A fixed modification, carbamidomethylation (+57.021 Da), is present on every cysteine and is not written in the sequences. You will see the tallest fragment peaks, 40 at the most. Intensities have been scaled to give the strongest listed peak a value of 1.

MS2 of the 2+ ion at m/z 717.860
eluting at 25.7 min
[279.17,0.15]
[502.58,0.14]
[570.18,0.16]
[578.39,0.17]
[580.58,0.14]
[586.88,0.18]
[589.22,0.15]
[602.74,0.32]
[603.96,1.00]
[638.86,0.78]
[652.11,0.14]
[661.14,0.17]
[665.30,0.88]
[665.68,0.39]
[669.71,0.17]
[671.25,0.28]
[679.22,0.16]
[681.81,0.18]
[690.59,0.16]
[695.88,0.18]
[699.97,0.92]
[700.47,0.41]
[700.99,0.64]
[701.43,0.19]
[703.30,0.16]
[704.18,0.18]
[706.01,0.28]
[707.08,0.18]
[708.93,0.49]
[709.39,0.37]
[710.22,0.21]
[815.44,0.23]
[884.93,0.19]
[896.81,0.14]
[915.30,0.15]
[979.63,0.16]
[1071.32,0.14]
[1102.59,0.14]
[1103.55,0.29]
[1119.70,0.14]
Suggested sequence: SASSGDDLNEIKAK
ID confidence: 0.60
Measured neutral mass: 1433.705 Da
Peaks accounted for: y12(2+) at 638.86, p-H2O(2+) at 708.93, y7 at 815.44, b11-H2O at 1071.32, y10 at 1102.59

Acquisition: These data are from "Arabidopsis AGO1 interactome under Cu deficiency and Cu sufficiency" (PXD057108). The sample comes from Arabidopsis thaliana. Seedlings grown 12 days on Cu-sufficient or Cu-deficient plates; TST-AGO1 complexes purified on Strep-Tactin XT; short SDS-PAGE, in-gel trypsin digestion, C18 desalting; nanoLC C18 60 min gradient, Orbitrap Fusion positive DDA Top50 with CID ion-trap MS/MS. Conditions of this sample: strain: Col-0; material: seedlings; time: 12 days growth; extract: Strep-Tactin affinity purification of TST-AGO1 complexes. Proteins were cut into peptides with trypsin. Mass spectrometer Orbitrap Fusion, fragmentation CID. The fragment scans are low resolution (about ±0.5 m/z).